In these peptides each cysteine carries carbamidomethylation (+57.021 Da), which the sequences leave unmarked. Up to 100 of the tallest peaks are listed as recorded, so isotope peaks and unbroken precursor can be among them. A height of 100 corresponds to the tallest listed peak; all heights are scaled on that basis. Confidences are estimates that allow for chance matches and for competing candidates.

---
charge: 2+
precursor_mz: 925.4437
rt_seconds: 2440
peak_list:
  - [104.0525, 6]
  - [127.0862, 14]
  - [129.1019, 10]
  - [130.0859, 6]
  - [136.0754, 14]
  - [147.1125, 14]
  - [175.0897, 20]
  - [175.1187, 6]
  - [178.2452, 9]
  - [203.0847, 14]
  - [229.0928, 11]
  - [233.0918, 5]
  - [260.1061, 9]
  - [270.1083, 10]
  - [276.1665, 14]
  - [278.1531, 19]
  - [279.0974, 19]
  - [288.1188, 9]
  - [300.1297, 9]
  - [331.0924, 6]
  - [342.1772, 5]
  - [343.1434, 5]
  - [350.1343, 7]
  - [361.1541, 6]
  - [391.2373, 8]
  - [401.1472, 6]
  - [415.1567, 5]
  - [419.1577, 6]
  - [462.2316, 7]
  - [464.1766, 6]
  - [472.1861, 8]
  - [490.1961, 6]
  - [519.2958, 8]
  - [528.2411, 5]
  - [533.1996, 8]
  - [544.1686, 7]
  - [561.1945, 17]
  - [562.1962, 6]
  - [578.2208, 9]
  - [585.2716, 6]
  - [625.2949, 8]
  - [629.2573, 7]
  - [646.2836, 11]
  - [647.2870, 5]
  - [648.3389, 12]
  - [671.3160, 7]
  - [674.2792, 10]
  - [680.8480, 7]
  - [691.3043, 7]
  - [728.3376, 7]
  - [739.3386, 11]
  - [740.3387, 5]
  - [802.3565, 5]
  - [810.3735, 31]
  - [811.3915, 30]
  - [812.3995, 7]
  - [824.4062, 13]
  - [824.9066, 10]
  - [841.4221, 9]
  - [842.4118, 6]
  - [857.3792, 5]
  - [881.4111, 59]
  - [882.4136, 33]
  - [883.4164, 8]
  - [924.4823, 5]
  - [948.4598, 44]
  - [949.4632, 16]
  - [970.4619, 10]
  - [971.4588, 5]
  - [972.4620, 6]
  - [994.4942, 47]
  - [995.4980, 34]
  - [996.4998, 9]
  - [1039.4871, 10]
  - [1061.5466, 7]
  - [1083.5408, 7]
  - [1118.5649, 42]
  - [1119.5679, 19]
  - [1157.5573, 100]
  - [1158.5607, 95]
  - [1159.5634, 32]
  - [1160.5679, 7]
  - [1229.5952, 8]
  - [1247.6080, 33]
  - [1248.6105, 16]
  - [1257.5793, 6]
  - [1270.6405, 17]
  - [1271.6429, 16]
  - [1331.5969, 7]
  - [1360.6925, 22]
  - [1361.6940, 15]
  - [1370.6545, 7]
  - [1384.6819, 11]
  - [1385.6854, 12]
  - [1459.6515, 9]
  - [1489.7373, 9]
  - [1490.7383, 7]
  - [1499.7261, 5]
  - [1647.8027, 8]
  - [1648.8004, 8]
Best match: not identified

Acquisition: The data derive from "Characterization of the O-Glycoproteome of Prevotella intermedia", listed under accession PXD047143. Sample species: Prevotella intermedia ATCC 25611 = DSM 20706. Conditions of this sample: strain: ATCC 25611. Cleaved with trypsin. The instrument in this experiment was Orbitrap Fusion Lumos.